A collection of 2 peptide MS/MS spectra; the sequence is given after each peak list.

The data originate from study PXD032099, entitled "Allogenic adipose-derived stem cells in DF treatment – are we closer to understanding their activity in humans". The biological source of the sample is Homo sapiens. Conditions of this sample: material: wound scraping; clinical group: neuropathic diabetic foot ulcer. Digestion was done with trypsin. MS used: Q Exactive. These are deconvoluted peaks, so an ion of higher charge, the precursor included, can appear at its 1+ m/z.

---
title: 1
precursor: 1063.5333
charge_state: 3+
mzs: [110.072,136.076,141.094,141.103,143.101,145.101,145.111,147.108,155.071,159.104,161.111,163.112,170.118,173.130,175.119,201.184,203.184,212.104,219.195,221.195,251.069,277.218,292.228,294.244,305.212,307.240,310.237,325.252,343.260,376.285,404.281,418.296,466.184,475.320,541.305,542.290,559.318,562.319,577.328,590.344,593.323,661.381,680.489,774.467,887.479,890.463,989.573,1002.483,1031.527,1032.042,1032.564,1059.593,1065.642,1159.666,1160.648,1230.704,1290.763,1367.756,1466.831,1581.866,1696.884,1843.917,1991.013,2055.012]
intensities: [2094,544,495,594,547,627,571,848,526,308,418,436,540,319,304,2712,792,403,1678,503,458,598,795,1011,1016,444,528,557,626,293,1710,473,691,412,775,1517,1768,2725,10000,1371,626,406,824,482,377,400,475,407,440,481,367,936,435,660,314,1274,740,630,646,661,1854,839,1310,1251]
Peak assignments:
b1 +[iTRAQ8plex]-V 404.28
b2 +A 475.32
b3 +D 590.34
b4 +A 661.38
b5 +L 774.47
b9 1159.67
b10 +A 1230.70
b11 +H 1367.76
b12 +V 1466.83
b13 +D 1581.87
b14 +D 1696.88
b15 +M[Oxidation] 1843.92
b17 +PN 2055.01
b17-CH4SO 1991.01
a1 376.29
H immonium 110.07
intact tag 305.21
Peptide candidates:
1. [iTRAQ8plex]-VADALTNAVAHVDDM[Oxidation]PNALSALSDLHAH, 98%

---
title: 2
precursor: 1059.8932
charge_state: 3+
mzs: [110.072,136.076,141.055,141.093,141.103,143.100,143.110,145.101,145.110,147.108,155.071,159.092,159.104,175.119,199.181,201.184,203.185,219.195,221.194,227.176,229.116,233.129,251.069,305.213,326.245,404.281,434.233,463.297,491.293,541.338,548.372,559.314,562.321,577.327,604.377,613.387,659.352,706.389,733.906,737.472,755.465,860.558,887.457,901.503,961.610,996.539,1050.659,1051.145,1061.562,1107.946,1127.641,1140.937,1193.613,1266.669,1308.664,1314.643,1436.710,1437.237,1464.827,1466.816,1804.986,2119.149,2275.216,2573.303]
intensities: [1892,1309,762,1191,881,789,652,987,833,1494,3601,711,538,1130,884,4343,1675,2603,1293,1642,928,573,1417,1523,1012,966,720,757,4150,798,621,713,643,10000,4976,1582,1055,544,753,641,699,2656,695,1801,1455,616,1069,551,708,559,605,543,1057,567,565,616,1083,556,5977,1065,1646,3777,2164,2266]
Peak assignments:
y1 +R 175.12
y5 860.56
y6 +T 961.61
y10 1464.83
y20 2573.30
b1 +[iTRAQ8plex]-W 491.29
b2 +L 604.38
b5 +PAE 901.50
b7 +YE 1193.61
a1 463.30
Y immonium 136.08
W immonium 159.09
intact tag 305.21
Peptide candidates:
1. [iTRAQ8plex]-WLPAEYEDGFSLPYGWTPGVK[iTRAQ8plex]R selected as M+1, 90%